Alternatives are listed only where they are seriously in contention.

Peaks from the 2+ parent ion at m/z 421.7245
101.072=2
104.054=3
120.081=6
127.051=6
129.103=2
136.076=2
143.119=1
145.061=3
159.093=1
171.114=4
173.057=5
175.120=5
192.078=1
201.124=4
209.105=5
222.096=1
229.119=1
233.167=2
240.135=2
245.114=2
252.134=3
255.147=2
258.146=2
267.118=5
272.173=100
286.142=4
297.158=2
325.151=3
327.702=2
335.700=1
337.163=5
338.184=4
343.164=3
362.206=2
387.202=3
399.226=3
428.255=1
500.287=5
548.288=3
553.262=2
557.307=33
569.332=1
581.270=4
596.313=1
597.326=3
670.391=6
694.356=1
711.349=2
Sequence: GDLGLDPR
Confidence in the match: 99%
Matched intensity: 72% | Bond coverage: 6 of 7
Ion assignments:
- y1 +R, 175.120
- y2 +P, 272.173
- y3 +D, 387.202
- y4 +L, 500.287
- y5 +G, 557.307
- y6 +L, 670.391
- y6 2+, 335.700
- b2 +GD, 173.057
- b3 +L, 286.142
- b4 +G, 343.164
- y2-NH3, 255.147
- b4-H2O, 325.151
- b6-H2O, 553.262
- a2, 145.061
- a3, 258.146
- LG-CO internal, 143.119
- LG internal, 171.114
- DL-CO internal, 201.124
- DL internal, 229.119
- DLGL internal, 399.226

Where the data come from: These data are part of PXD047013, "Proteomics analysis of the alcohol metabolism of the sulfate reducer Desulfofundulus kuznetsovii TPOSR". The sample comes from Desulfofundulus sp. TPOSR. Sample details: strain: TPOSR (DSM 110707); genome: GCF_011393055.1; material: cells; treatment: methanol (20 mM) as electron donor; time: mid-exponential phase. The protein sample was treated with trypsin for digestion. Instrument: Orbitrap Exploris 480 (fragmentation by HCD).